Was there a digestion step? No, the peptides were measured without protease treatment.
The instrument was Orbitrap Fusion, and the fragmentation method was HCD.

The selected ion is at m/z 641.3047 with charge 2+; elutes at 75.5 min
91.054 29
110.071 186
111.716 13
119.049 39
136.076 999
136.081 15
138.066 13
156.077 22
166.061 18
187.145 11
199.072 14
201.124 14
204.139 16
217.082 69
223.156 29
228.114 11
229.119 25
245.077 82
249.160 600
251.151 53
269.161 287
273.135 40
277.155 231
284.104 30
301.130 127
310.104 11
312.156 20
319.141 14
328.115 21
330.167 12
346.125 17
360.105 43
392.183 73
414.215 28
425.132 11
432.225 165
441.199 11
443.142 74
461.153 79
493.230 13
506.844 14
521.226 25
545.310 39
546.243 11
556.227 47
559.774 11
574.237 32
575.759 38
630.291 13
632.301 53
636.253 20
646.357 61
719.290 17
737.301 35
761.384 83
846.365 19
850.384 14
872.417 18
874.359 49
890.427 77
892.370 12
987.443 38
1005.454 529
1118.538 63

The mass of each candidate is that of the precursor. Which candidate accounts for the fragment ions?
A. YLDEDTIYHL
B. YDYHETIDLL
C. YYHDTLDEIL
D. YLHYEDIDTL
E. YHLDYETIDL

YLDEDTIYHL, choice A. b and y ions that find a matching peak: 16 for A, 3 for B, 3 for C, 6 for D and 5 for E.

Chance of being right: 99%
Annotation: 110.071 [immonium H], 136.076 [immonium Y], 199.072 [DT-H2O internal], 201.124 [LD-CO internal], 217.082 [DT internal], 229.119 [LD internal], 245.077 [DE internal], 249.160 [a2], 251.151 [y2-H2O], 269.161 [y2], 273.135 [YH-CO internal], 277.155 [b2], 301.130 [YH internal], 312.156 [DTI-H2O internal], 328.115 [EDT-H2O internal], 330.167 [DTI internal], 346.125 [EDT internal], 360.105 [DED internal], 392.183 [b3], 414.215 [y3-H2O], 432.225 [y3], 461.153 [DEDT internal], 493.230 [a4], 521.226 [b4], 545.310 [y4], 559.774 [y9^2], 575.759 [b9^2], 632.301 [p-H2O^2], 636.253 [b5], 646.357 [y5], 719.290 [b6-H2O], 737.301 [b6], 761.384 [y6], 850.384 [b7], 872.417 [y7-H2O], 890.427 [y7], 987.443 [y8-H2O], 1005.454 [y8], 1118.538 [y9]